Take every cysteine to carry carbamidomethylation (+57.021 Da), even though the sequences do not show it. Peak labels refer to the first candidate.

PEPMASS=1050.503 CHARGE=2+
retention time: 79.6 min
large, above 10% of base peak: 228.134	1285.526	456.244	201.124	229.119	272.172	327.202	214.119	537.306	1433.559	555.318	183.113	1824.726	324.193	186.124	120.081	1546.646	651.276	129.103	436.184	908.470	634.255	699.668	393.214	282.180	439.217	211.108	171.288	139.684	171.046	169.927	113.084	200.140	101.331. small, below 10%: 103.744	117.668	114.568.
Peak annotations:
- imm F, 120.081
- y1-H2O, 129.103
- int NV-CO, 186.124
- int LN-CO, 200.140
- a2, 201.124
- b2-H2O, 211.108
- int NV, 214.119
- int LN, 228.134
- b2, 229.119
- b3-H2O, 324.193
- int VLN, 327.202
- y3, 436.184
- b4-NH3, 439.217
- b4, 456.244
- b5-H2O, 537.306
- b5, 555.318
- y5-NH3, 634.255
- y5, 651.276
- y11, 1285.526
Proposed peptides:
1) EVLNVIFGDLSDFNTCEK: 90%
Modified residues: only the fixed ones
Monoisotopic mass: 2098.9881 Da
Explained intensity: 68%
Backbone bonds with an ion: 6 of 17
Precursor neutral mass: 2098.991 Da
Residues whose order the peaks leave open: E1-V2, L3-N4, I6-F7, G8-F13, N14-T15, C16-K18

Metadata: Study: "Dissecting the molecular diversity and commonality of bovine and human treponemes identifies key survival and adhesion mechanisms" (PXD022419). Experimental condition: material: cell pellet. Enzymatic digestion was performed using trypsin. Instrument: Q Exactive.